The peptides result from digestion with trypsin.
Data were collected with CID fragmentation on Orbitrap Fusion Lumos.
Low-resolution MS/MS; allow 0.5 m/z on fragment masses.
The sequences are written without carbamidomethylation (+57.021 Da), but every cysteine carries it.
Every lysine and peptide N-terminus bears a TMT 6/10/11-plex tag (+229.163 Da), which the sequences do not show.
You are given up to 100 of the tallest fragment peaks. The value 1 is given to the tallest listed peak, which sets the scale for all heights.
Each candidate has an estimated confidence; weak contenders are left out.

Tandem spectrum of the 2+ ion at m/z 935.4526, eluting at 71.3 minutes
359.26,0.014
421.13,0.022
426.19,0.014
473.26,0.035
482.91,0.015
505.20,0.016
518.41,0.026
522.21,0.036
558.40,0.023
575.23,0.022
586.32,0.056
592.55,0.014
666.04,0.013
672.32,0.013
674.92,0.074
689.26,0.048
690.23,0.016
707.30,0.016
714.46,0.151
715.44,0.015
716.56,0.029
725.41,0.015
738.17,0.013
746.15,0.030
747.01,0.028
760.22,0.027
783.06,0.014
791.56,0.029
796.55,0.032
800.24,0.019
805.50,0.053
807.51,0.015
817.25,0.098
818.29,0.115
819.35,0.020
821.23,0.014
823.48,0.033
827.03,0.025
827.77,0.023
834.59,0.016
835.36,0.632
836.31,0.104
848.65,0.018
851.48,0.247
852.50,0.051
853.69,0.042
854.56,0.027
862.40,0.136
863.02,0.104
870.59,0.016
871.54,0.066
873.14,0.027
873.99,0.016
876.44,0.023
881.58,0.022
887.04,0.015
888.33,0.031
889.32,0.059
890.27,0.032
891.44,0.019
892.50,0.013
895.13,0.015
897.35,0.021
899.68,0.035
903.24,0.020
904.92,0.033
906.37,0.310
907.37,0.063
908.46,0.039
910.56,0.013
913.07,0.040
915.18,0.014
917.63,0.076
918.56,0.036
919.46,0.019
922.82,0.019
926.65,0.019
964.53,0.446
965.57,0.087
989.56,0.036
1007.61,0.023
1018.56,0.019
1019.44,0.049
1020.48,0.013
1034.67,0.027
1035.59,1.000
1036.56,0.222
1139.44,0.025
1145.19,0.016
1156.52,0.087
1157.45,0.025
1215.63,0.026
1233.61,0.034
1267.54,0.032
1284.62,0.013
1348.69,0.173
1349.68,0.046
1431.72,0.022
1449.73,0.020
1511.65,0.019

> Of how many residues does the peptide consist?
14 residues in total.

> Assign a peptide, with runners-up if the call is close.
ENIQHLAPTDTCNQ
Conf.: high, 99%

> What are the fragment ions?
mz,ion
421.13,y3
473.26,b2
522.21,y4
558.40,a3
586.32,b3
714.46,b4
715.44,b4 isotope
817.25,y7-18
818.29,y7-17
819.35,y7-17 isotope
823.48,a5
835.36,y7
836.31,y7 isotope
851.48,b5
852.50,b5 isotope
862.40,b13^2
888.33,y8-18
889.32,y8-17
890.27,y8-17 isotope
906.37,y8
907.37,y8 isotope
964.53,b6
965.57,b6 isotope
1007.61,a7
1019.44,y9
1020.48,y9 isotope
1035.59,b7
1036.56,b7 isotope
1139.44,y10-17
1156.52,y10
1157.45,y10 isotope
1215.63,b9-18
1233.61,b9
1267.54,y11-17
1348.69,b10
1349.68,b10 isotope
1431.72,b11-18
1449.73,b11

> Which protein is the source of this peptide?
RIKEN cDNA 5430402E10 gene (5430402E10Rik, Q9D3N5), residues 160 to 173; number of other genes with the same peptide: 1.